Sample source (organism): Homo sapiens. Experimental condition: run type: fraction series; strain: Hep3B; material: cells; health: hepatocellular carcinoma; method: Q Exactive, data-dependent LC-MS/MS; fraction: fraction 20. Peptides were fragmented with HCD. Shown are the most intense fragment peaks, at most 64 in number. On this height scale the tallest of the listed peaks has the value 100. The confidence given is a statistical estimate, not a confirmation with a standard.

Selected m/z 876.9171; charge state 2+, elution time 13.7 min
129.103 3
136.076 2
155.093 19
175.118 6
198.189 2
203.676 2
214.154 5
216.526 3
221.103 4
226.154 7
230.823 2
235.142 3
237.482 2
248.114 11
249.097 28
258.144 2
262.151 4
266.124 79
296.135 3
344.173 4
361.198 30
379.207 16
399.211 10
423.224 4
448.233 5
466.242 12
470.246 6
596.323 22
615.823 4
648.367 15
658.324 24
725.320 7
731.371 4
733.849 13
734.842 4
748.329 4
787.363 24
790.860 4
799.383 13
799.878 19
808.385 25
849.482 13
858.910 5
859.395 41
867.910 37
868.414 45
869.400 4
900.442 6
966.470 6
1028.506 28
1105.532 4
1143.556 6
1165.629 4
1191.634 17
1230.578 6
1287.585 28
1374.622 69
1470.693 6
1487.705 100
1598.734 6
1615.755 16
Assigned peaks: 175.118 [y1 +R], 262.151 [y2 +S], 399.211 [y3 +H], 470.246 [y4 +A], 658.324 [y6 +ST], 787.363 [y7 +E], 900.442 [y8 +L], 1028.506 [y9 +Q], 1143.556 [y10 +D], 1230.578 [y11 +S], 1287.585 [y12 +G], 1374.622 [y13 +S], 1487.705 [y14 +L], 1615.755 [y15 +Q], 808.385 [y15++], 266.124 [b2 +HQ], 379.207 [b3 +L], 466.242 [b4 +S], 725.320 [b7 +GSD], 966.470 [b9 +QL], 1470.693 [y14-NH3], 1598.734 [y15-NH3], 799.383 [y15-H2O++], 799.878 [y15-NH3++], 248.114 [b2-H2O], 249.097 [b2-NH3], 361.198 [b3-H2O], 448.233 [b4-H2O], 867.910 [p-H2O++], 868.414 [p-NH3++], 258.144 [int LSG], 296.135 [int AHS]
Ranking:
  HQLSGSDQLESTAHSR (prob. 0.99)
Mods: none
Formula: C70H113N25O28
Monoisotopic mass: 1751.8187 Da
Share of listed intensity explained: 76%
Protein: C-Jun-amino-terminal kinase-interacting protein 4 (SPAG9, O60271)
Species: Homo sapiens